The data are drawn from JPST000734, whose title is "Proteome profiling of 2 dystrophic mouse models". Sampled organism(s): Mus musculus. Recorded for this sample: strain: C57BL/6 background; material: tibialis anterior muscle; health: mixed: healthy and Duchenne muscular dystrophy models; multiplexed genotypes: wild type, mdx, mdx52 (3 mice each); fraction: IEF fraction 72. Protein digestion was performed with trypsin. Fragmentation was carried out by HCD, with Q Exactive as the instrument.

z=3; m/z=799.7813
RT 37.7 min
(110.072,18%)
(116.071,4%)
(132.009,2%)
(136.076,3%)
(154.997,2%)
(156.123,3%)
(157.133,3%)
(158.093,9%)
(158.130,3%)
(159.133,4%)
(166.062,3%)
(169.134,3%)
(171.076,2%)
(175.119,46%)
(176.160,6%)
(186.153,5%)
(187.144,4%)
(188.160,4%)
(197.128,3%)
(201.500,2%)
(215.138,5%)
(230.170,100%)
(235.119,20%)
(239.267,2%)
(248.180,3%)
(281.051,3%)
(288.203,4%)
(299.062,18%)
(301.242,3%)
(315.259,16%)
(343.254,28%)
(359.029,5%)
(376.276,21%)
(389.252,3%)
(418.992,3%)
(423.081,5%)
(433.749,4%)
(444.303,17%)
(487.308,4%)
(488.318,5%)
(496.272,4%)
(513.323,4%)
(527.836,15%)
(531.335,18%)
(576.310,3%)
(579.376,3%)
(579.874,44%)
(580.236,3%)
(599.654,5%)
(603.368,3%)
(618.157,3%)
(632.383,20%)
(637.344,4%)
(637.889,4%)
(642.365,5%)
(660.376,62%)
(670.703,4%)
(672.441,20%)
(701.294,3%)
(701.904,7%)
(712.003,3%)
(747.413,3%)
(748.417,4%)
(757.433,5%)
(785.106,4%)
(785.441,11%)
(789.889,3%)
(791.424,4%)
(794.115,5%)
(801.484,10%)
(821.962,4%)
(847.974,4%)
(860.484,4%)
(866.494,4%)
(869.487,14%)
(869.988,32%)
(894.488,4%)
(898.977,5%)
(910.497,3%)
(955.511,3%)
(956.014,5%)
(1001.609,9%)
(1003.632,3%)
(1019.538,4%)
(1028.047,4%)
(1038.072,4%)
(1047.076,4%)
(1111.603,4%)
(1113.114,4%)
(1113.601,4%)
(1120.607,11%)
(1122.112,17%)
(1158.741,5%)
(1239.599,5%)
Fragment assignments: 175.119 = y1+ +R, 288.203 = y2+ +I, 389.252 = y3+ +T, 488.318 = y4+ +V, 672.441 = y6+ +AL, 801.484 = y7+ +E, 1158.741 = y8+ +K[TMT6plex], 579.874 = y8++, 701.904 = y10++ +ED, 869.487 = y13++ +PHT, 1028.047 = y16++ +TSE, 343.254 = b1+ +[TMT6plex]-L, 444.303 = b2+ +T, 531.335 = b3+ +S, 660.376 = b4+ +E, 757.433 = b5+ +P, 894.488 = b6+ +H, 1239.599 = b9+ +TED, 898.977 = b12++ +K[TMT6plex]EA, 955.511 = b13++ +L, 158.093 = y1-NH3+, 860.484 = y13-H2O++, 1019.538 = y16-NH3++, 513.323 = b3-H2O+, 642.365 = b4-H2O+, 315.259 = a1+, 632.383 = a4+, 866.494 = a6+, 794.115 = parent-NH3+++, 187.144 = TI-CO internal, 197.128 = TI-H2O internal, 215.138 = TI internal, 235.119 = PH internal, 487.308 = K[TMT6plex]E internal, 580.236 = PHTED internal, 110.072 = imm H, 230.170 = intact tag, 956.014 = b13++ iso1
Suggested sequence: [TMT6plex]-LTSEPHTEDK[TMT6plex]EALVTIR
Certainty: 90%
Modified residues: a TMT 6/10/11-plex tag on the N-terminus and a TMT 6/10/11-plex tag on K10
Formula: C99[13C]8H179N25[15N]2O34
Cleavages seen: 15 of 16
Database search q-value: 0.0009
Protein match: Ataxin-10 (Atxn10, P28658)
Location: 289-305